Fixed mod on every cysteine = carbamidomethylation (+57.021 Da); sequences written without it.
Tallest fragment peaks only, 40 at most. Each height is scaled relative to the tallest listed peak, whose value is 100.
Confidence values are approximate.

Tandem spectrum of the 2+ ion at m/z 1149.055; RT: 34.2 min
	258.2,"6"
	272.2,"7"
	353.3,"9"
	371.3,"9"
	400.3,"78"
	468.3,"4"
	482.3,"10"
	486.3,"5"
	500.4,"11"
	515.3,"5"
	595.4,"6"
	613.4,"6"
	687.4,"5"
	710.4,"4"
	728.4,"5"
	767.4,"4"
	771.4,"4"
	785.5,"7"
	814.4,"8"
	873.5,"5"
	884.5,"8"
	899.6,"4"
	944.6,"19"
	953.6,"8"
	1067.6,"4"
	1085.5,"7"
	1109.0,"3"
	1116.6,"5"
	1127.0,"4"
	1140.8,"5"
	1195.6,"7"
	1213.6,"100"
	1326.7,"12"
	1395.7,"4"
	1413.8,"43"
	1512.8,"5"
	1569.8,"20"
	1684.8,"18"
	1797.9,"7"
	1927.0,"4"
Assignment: EIQELDGVSIPGDAWGDDPRK [99%]
Theoretical neutral mass: 2296.0972 Da
Share of listed intensity explained: 88%
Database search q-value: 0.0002
Measured neutral mass: 2296.095 Da
Order not shown by the fragments: E1-Q3, G12-D13, G16-D17, P19-K21
Peak annotations:
	258.2,"6" (?)
	272.2,"7" (?)
	353.3,"9" (b_3-H2O)
	371.3,"9" (b_3)
	400.3,"78" (y_3)
	468.3,"4" (?)
	482.3,"10" (b_4-H2O)
	486.3,"5" (?)
	500.4,"11" (b_4)
	515.3,"5" (y_4)
	595.4,"6" (b_5-H2O)
	613.4,"6" (?)
	687.4,"5" (y_6)
	710.4,"4" (b_6-H2O)
	728.4,"5" (b_6)
	767.4,"4" (b_7-H2O)
	771.4,"4" (?)
	785.5,"7" (b_7)
	814.4,"8" (?)
	873.5,"5" (y_7)
	884.5,"8" (b_8)
	899.6,"4" (y_17++)
	944.6,"19" (y_8)
	953.6,"8" (b_9-H2O)
	1067.6,"4" (b_10-NH3)
	1085.5,"7" (?)
	1109.0,"3" (?)
	1116.6,"5" (y_10)
	1127.0,"4" (?)
	1140.8,"5" (?)
	1195.6,"7" (y_11-H2O)
	1213.6,"100" (y_11)
	1326.7,"12" (y_12)
	1395.7,"4" (y_13-H2O)
	1413.8,"43" (y_13)
	1512.8,"5" (y_14)
	1569.8,"20" (y_15)
	1684.8,"18" (y_16)
	1797.9,"7" (y_17)
	1927.0,"4" (y_18)

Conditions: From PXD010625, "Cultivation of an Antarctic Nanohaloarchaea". The sample: run type: fraction series; organism: Candidatus Nanohaloarchaeum antarcticus with Halorubrum lacusprofundi (enrichment co-culture); material: cells (whole cell protein extract); extract: SDS-PAGE gel slice, in-gel trypsin digest; fraction: gel slice 52-95 kDa. enzyme=trypsin. For these measurements the instrument was Orbitrap Fusion Lumos. MS2 resolution: low (0.5 m/z tolerance).